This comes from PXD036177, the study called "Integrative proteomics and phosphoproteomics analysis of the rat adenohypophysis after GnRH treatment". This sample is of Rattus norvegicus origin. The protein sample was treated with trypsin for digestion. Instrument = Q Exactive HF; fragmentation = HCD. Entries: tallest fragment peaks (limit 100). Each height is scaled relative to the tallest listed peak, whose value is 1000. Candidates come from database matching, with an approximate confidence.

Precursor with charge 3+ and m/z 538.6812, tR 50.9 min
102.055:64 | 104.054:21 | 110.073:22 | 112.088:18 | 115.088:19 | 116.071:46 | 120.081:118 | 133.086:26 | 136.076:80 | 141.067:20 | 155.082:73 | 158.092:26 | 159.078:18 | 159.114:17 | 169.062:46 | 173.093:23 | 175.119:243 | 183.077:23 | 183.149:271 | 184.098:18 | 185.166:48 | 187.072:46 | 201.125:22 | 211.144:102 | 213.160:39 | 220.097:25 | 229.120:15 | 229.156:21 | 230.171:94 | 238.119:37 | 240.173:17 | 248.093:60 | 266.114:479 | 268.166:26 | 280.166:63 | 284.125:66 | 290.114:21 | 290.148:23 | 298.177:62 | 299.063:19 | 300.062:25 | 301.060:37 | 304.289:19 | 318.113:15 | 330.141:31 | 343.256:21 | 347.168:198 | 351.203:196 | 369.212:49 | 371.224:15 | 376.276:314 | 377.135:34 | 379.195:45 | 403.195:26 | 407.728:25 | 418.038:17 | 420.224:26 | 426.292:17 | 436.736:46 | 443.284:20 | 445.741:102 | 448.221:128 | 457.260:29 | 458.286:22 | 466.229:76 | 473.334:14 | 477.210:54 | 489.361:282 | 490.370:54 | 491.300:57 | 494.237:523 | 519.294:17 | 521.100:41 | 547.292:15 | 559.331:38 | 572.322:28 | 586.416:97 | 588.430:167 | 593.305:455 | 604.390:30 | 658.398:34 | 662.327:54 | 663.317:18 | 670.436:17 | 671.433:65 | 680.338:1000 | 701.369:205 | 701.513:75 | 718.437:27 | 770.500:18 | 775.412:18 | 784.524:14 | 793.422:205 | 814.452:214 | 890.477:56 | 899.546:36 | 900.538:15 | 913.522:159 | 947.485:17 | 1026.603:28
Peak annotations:
y1 376.28
y2 489.36
y3 588.43
y4 701.51
b2 443.28
b3 572.32
b4 701.37
b5 814.45
b6 913.52
b7 1026.60
imm. E 102.06
whole tag 230.17
Sequence: [TMT6plex]-NVEELVIVLK[TMT6plex] (firm, 99%)
Monoisotopic mass: 1613.0169 Da
Cleavages seen: 8 of 9
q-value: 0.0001
Taxon: Rattus norvegicus